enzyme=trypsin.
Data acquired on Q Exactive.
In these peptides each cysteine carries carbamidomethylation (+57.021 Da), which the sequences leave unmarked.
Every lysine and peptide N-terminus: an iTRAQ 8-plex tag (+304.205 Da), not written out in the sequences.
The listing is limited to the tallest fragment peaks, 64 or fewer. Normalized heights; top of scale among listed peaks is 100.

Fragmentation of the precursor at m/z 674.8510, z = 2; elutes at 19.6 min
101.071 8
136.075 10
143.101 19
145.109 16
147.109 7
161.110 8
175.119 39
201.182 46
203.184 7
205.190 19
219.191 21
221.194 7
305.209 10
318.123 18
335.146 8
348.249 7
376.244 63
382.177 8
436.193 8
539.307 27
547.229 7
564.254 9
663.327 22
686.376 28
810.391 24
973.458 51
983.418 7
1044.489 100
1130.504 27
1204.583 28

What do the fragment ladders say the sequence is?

At charge 2+, a precursor m/z of 674.8510 gives a neutral mass of 1347.687 Da.

y-ion ladder, read starting at the C-terminus, from H2O plus a proton (19.018):
y1 175.119: +156.101 = R
y2 335.146: +160.027 = C(+57.02)
y3 436.193: +101.047 = T
y4 564.254: +128.061 = Q
y5 663.327: +99.073 = V
y6 810.391: +147.064 = F
y7 973.458: +163.067 = Y
Gap between the last y ion and the whole peptide (MH+): 375.24 = A with the terminal +304.21

b ions in order from the N-terminus, measured from a proton (1.007):
b1 376.244: +375.237 = A with the terminal +304.21
b2 539.307: +163.063 = Y
b3 686.376: +147.069 = F

The assignment is AYFVQTCR, and calculation gives its mass as 1347.691 Da.

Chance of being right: 0.99
Fragment matches: 376.24: b1, 973.46: y7, 175.12: y1, 686.38: b3, 539.31: b2, 810.39: y6, 663.33: y5, 318.12: y2-NH3, 305.21: whole tag, 136.08: Y immonium, 564.25: y4, 436.19: y3, 101.07: Q immonium, 335.15: y2, 348.25: a1, 547.23: y4-NH3